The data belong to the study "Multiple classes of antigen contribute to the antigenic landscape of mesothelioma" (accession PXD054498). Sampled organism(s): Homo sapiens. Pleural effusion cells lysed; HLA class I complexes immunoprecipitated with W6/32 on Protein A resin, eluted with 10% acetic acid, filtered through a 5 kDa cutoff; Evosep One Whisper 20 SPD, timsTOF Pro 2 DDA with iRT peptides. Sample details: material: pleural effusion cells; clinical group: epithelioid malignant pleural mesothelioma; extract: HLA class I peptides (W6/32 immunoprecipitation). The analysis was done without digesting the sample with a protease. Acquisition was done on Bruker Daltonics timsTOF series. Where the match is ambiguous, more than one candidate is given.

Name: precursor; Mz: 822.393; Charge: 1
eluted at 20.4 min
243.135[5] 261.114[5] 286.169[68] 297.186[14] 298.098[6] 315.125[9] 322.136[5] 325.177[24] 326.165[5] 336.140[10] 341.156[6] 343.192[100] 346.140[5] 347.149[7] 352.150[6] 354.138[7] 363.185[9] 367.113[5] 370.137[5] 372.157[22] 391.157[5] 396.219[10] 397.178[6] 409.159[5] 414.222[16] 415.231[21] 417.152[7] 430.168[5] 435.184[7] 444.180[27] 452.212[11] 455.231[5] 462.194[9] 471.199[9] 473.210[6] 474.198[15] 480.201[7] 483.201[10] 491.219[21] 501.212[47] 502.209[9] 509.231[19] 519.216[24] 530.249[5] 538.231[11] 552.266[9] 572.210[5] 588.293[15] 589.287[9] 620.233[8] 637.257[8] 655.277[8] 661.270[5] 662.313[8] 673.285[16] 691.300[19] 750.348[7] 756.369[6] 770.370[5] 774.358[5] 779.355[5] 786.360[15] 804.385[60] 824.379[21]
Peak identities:
286.17	y3
322.14	b3
325.18	y4-H2O
343.19	y4
391.16	b4-H2O
409.16	b4
414.22	y5
452.21	a5
462.19	b5-H2O
480.20	b5
519.22	b6-H2O
588.29	y7
589.29	y7 isotope
673.29	b8-H2O
691.30	b8
804.39	parent-H2O
Putative peptide: FSSSAGPGL
Confidence: high
Monoisotopic mass: 821.3919 Da
Matched intensity: 45%
Backbone bonds with an ion: 6 of 8
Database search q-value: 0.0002
Protein: Keratin, type II cytoskeletal 7 (KRT7, P08729)
Protein positions: 443-451
Neutral mass: 821.386 Da
Order not shown by the fragments: F1-S2, P7-G8